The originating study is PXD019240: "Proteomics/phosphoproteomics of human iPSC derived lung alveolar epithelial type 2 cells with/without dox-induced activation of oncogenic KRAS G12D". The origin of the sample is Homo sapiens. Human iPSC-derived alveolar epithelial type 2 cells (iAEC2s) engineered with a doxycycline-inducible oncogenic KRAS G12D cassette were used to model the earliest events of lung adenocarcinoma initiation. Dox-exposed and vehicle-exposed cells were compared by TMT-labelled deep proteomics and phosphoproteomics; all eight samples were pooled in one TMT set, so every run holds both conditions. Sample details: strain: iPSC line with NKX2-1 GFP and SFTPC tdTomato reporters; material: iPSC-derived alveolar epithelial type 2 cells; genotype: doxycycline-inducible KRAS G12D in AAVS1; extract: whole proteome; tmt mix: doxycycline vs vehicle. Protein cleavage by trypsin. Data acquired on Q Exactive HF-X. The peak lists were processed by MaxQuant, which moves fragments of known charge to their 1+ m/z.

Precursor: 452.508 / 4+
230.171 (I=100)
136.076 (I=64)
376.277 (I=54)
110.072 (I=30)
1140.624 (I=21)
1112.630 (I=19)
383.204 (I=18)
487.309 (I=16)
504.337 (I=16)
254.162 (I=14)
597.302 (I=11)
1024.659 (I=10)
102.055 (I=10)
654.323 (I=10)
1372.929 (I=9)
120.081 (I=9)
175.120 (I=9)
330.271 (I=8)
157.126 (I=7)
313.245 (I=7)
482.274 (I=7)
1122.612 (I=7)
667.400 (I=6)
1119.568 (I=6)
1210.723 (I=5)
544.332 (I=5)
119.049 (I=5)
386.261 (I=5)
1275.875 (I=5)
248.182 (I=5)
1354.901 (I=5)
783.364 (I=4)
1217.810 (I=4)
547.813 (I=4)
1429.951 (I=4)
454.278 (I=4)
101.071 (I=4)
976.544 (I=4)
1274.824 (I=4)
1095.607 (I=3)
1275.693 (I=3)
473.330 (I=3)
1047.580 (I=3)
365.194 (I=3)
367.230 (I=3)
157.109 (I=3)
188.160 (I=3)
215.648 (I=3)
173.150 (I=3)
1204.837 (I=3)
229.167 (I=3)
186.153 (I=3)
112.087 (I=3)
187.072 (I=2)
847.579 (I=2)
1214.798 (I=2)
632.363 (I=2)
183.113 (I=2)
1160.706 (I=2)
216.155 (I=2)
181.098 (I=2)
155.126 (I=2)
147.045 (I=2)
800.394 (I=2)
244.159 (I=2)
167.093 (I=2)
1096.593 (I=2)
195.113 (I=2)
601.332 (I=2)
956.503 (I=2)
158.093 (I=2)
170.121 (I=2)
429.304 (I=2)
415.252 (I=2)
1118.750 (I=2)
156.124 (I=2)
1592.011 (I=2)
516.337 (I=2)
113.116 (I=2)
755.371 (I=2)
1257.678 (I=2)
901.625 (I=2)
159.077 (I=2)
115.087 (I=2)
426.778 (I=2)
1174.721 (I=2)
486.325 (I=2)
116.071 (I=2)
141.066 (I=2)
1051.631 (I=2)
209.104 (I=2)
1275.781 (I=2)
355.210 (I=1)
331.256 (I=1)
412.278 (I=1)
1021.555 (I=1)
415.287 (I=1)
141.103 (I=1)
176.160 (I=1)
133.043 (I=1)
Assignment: RPEVDGEK(+229.16)YQK(+229.16)
Match confidence: secure
Calculated monoisotopic mass: 1806.0041 Da; Explained intensity: 64%; Backbone bonds with an ion: 9 of 10; Protein match: Small ribosomal subunit protein bS1m (MRPS28, Q9Y2Q9); Residues the ladder does not order: R1-P2
What each peak is: 101.071 = imm Q, 102.055 = imm E, 112.087 = imm R-NH3, 136.076 = imm Y, 159.077 = GE-CO internal, 187.072 = GE internal, 230.171 = intact tag, 244.159 = y2-NH3++, 254.162 = b2+, 355.210 = a3+, 365.194 = b3-H2O+, 376.277 = y1+, 383.204 = b3+, 454.278 = a4+, 482.274 = b4+, 486.325 = y2-H2O+, 487.309 = y2-NH3+, 504.337 = y2+, 544.332 = GEK(+229.16) internal, 597.302 = b5+, 654.323 = b6+, 667.400 = y3+, 755.371 = a7+, 783.364 = b7+, 1024.659 = y4+, 1112.630 = a8+, 1122.612 = b8-H2O+, 1140.624 = b8+, 1210.723 = y6+